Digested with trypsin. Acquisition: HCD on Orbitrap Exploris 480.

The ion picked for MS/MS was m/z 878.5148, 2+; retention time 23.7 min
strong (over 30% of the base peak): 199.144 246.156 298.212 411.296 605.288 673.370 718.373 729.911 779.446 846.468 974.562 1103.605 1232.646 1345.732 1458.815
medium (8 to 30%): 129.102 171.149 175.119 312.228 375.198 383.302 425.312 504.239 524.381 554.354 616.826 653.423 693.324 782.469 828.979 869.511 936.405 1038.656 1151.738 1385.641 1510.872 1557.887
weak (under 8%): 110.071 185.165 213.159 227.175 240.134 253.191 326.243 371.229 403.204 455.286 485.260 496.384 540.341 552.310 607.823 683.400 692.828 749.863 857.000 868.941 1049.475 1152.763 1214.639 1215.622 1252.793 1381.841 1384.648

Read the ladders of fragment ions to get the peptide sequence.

Precursor neutral mass is 1755.015 Da (m/z 878.5148, charge state 2+).

y-ion series, C-terminus onward, starting at 19.018 (water plus a proton):
y1 175.119: +156.101 = R
y2 246.156: +71.037 = A
y3 375.198: +129.042 = E
y4 504.239: +129.041 = E
y5 605.288: +101.049 = T
y6 718.373: +113.085 = L/I
y7 846.468: +128.095 = K
y8 974.562: +128.094 = K
y9 1103.605: +129.043 = E
y10 1232.646: +129.041 = E
y11 1345.732: +113.086 = L/I
y12 1458.815: +113.083 = L/I
y13 1557.887: +99.072 = V
What is left from the last y ion to MH+: 198.14 = a gap consistent with V + V

b series read N-terminus first; origin at a proton (1.007):
b2 199.144: +198.137 = a gap consistent with V + V
b3 298.212: +99.068 = V
b4 411.296: +113.084 = L/I
b5 524.381: +113.085 = L/I
b6 653.423: +129.042 = E
b7 782.469: +129.046 = E
b9 1038.656: +256.187 = a gap consistent with K + K
b10 1151.738: +113.082 = L/I
b11 1252.793: +101.055 = T
b12 1381.841: +129.048 = E
b13 1510.872: +129.031 = E
Mass difference, last b ion to MH+ minus H2O: 227.14 = a mass that would fit A + R, or L/I + N, or Q + V

The steps fix {198.137}VLLEEKKLTEEAR, where a mass stands for residues that they leave open. Any L could be I.

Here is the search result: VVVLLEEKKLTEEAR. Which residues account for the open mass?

198.137 = VV (calculated 198.137)
Total: 1755.014 Da calculated, 1755.015 Da from the precursor.

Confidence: 0.99
Assigned peaks:
a2	171.15
y1	175.12
int(VL-CO)	185.17
b2	199.14
int(VL)	213.16
int(LL)	227.18
y2	246.16
b3	298.21
int(VVL)	312.23
int(VLL)	326.24
y3	375.20
a4	383.30
b4	411.30
int(VVLL)	425.31
int(VLLE)	455.29
int(LLEE)	485.26
a5	496.38
y4	504.24
b5	524.38
y9^2	552.31
y5	605.29
y10-H2O^2	607.82
y10^2	616.83
b6	653.42
y11^2	673.37
y6	718.37
y12^2	729.91
y13^2	779.45
b7	782.47
y14^2	828.98
y7	846.47
precursor-H2O^2	869.51
y8	974.56
b9	1038.66
y9	1103.61
b10	1151.74
y10-H2O	1214.64
y10-NH3	1215.62
y10	1232.65
b11	1252.79
y11	1345.73
b12	1381.84
y12	1458.82
b13	1510.87
y13	1557.89